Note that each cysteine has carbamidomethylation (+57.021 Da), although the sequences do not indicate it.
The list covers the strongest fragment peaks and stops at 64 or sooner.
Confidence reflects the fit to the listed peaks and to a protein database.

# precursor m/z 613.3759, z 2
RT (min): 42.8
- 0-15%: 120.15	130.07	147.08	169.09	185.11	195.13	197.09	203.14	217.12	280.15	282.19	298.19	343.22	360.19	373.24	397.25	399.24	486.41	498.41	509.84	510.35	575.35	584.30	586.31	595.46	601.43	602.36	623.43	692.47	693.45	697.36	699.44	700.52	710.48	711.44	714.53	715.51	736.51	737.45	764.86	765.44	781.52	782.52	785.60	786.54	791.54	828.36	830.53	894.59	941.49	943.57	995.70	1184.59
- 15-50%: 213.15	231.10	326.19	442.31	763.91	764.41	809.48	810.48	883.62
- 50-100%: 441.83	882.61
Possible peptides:
#1 ETIPAIDILIK (prob. 0.99)
Modified residues: none; Theoretical neutral mass: 1224.7329 Da; Precursor error: +3.5 ppm; Explained intensity: 44%; Backbone bonds with an ion: 8 of 10; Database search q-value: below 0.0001; Stretches of unproven order: E1-T2
Identified fragments: y1 147.08; y3 373.24; y4 486.41; y5 601.43; y6 714.53; y7 785.60; y8 882.61; y8 2+ 441.83; y9 995.70; y9 2+ 498.41; b2 231.10; y1-NH3 130.07; b2-H2O 213.15; b3-H2O 326.19; a2 203.14; y5 isotope 602.36; y7 isotope 786.54; y8 isotope 883.62

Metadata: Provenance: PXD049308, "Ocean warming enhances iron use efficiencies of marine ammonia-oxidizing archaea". The sample was obtained from Nitrosopumilus maritimus SCM1. Sample conditions: strain: SCM1; material: whole cells; medium: trace metal clean medium with 1 mM ammonia. The proteins had been digested by trypsin. MS used: Orbitrap Fusion. Low-resolution MS/MS; allow 0.5 m/z on fragment masses.